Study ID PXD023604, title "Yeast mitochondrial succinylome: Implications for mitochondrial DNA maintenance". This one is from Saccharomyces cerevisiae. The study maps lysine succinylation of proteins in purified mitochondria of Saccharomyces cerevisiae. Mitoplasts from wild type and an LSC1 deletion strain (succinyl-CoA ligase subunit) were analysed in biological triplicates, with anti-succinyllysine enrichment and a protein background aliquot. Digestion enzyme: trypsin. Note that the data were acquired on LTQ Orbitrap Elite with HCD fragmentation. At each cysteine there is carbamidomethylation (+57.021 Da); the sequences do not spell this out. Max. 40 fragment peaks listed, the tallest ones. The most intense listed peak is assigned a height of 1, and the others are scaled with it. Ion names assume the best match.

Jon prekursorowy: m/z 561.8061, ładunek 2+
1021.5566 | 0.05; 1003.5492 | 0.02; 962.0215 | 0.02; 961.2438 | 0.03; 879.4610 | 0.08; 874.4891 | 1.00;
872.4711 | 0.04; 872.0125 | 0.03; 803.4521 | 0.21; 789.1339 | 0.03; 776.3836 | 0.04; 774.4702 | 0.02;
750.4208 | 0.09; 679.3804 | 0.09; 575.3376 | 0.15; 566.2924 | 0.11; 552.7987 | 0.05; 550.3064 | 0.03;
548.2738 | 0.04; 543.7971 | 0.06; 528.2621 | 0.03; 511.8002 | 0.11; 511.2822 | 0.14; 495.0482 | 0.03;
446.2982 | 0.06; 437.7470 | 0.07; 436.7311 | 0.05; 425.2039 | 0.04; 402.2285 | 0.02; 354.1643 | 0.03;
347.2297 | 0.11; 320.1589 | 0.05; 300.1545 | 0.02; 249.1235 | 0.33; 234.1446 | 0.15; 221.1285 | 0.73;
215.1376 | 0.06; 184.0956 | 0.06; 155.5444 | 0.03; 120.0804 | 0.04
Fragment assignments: y2 234.1446 | y3 347.2297 | y4 446.2982 | y5 575.3376 | y6 803.4521 | y6²⁺ 402.2285 | y7 874.4891 | y7²⁺ 437.7470 | y8 1021.5566 | y8²⁺ 511.2822 | b2 249.1235 | b3 320.1589 | b4 548.2738 | b6 776.3836 | y4-NH3²⁺ 215.1376 | y8-H2O 1003.5492 | a2 221.1285 | parent-H2O²⁺ 552.7987 | int(AK[+100.0160]) 300.1545 | F immonium 120.0804
Putative peptide: TFAK[+100.0160]EVLSK, 0.99
PTMs: succinylation on K4; Molecular formula: C51H83N11O17; Theoretical neutral mass: 1121.5968 Da; Cleavages seen: 7 of 8; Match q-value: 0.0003; Taxon: Saccharomyces cerevisiae; Order not shown by the fragments: S8-K9